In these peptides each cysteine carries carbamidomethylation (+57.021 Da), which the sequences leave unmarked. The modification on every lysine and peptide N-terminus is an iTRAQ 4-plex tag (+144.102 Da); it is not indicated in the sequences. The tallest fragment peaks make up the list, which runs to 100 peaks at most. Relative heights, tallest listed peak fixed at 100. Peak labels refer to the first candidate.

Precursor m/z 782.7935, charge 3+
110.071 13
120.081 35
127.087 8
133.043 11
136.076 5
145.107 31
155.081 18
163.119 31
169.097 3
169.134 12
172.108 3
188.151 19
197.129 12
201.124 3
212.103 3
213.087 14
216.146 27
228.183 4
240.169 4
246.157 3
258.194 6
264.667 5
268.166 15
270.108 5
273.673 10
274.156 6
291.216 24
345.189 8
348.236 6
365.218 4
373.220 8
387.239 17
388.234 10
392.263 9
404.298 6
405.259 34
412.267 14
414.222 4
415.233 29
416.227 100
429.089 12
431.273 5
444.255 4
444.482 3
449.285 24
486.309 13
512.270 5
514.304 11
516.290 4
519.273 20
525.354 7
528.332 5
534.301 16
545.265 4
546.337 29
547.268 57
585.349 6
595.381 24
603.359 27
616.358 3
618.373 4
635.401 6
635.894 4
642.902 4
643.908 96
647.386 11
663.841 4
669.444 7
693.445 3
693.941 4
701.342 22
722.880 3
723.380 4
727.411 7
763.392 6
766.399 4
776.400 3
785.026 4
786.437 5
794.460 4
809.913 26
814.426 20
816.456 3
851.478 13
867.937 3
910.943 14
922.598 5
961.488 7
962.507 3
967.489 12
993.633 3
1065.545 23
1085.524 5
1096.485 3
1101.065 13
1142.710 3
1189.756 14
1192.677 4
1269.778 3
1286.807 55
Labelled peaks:
ion	m/z
y1	291.216
y2	404.298
y5	669.444
y7	922.598
y8	993.633
y10	1189.756
y10^2	595.381
y11	1286.807
y11^2	643.908
y12^2	693.445
b1	274.156
b2	345.189
b3	416.227
b4	547.268
b6	701.342
b7	814.426
b8	961.488
y11-NH3	1269.778
y11-NH3^2	635.401
a1	246.157
a3	388.234
a4	519.273
a7	786.437
internal PGL	268.166
internal PPVA	365.218
internal PGLF	415.233
internal PGLFV	514.304
internal PPVAPR	618.373
Imm-F	120.081
y12^2 isotope	693.941
Proposed peptide: EAAMPGLFVPPVAPRPPALK
Estimated confidence: very strong
Next best: none in contention
Molecular formula: C105[13C]6H180N26[15N]2O25S; Calculated mass: 2345.3537 Da; Share of listed intensity explained: 47%; Measured neutral mass: 2345.359 Da; Residues whose order the peaks leave open: P5-G6, P11-V12, P14-R15, P16-A18

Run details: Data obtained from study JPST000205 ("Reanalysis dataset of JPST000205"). Source organism: Homo sapiens. Sample details: strain: HCT116; material: cells; health: colorectal cancer; itraq mix: metastatic clone (116, 117) vs non-metastatic parent clone (114, 115). Digestion of the proteins employed trypsin. Tandem mass spectra were obtained on LTQ Orbitrap Velos.